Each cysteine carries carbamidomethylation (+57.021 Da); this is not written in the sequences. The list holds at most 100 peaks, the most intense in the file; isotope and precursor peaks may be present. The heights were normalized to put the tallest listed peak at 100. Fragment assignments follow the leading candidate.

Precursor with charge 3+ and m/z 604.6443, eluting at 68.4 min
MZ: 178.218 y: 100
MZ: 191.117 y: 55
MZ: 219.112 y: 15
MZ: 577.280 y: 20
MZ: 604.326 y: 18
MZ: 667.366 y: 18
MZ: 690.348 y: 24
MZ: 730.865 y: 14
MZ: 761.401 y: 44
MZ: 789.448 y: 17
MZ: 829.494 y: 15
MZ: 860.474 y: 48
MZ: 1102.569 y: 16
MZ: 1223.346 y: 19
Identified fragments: 577.280 = y5; 761.401 = y7 +AL; 860.474 = y8 +V; 219.112 = b2 +AF; 191.117 = a2
Proposed sequence: AFVDNYK[GG]VALETAEK
Assignment confidence: probable
Other contenders: none
Mods: a diglycine remnant of ubiquitin on K7
Elemental formula: C81H126N20O27
Theoretical neutral mass: 1810.9101 Da
Explained intensity: 43%
Bond coverage: 4 of 14
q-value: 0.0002
Protein: Active breakpoint cluster region-related protein (ABR, Q12979)
Residues: 186-200
Precursor neutral mass: 1810.911 Da

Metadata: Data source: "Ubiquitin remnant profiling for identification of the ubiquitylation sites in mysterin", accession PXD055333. The sample was taken from Homo sapiens. Conditions of this sample: strain: HEK293T; material: cells; genotype: mysterin RING finger and RZ finger mutant (H4014N/H4509A) overexpression; extract: K-ε-GG ubiquitin remnant peptide enrichment. Digestion was done with trypsin. The spectra come from Orbitrap Fusion Lumos, and fragmentation was by HCD.